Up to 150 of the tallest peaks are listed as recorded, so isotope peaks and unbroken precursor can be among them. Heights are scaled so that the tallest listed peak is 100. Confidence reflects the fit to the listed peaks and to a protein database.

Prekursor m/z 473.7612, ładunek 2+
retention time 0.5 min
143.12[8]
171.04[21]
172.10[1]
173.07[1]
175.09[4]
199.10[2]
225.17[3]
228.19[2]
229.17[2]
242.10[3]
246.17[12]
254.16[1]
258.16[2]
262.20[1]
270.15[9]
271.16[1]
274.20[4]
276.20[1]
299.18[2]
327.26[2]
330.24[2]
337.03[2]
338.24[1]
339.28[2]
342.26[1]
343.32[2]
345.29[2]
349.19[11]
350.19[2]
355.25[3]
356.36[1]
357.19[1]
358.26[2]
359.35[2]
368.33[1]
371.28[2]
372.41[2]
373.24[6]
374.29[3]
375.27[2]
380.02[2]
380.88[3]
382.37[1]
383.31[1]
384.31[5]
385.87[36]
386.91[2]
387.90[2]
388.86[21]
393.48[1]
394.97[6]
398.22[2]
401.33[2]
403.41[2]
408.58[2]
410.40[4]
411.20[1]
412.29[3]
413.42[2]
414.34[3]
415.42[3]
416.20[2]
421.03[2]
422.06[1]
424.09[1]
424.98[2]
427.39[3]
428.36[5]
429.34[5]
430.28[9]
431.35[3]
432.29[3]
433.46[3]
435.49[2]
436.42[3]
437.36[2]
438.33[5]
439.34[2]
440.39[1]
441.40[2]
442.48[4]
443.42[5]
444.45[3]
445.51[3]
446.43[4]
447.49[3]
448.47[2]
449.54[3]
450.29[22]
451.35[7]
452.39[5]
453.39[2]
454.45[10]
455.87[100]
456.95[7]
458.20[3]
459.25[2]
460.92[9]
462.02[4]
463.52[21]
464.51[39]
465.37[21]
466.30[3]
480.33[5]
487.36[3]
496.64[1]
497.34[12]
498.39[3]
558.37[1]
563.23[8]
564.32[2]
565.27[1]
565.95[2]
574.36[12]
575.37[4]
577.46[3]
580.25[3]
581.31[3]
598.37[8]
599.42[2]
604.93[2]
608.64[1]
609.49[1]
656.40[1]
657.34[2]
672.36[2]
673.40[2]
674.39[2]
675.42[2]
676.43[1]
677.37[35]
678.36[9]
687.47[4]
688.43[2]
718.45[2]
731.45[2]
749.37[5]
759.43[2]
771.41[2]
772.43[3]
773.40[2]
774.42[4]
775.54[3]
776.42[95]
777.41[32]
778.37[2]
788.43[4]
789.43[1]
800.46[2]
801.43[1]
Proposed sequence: AVVNITSDK (near certain)
Modifications: none; Calculated mass: 945.5131 Da; Explained intensity: 42%; Neutral mass: 945.508 Da; Order not shown by the fragments: A1-V2, S7-D8
Peak labels:
143.12 a(2)
171.04 b(2)
270.15 b(3)
349.19 y(3)
350.19 y(3) iso1
384.31 b(4)
388.86 y(7) 2+
450.29 y(4)
451.35 y(4) iso1
464.51 parent-H2O 2+
480.33 b(5)-NH3
497.34 b(5)
498.39 b(5) iso1
563.23 y(5)
564.32 y(5) iso1
581.31 b(6)-NH3
598.37 b(6)
599.42 b(6) iso1
677.37 y(6)
678.36 y(6) iso1
759.43 y(7)-NH3
776.42 y(7)
777.41 y(7) iso1
800.46 b(8)
801.43 b(8) iso1

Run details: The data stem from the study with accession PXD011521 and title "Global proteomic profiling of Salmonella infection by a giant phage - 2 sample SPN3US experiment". Proteolytic enzyme: trypsin. The peptides were measured on LTQ Orbitrap Velos. Fragment m/z values are accurate only to about 0.5.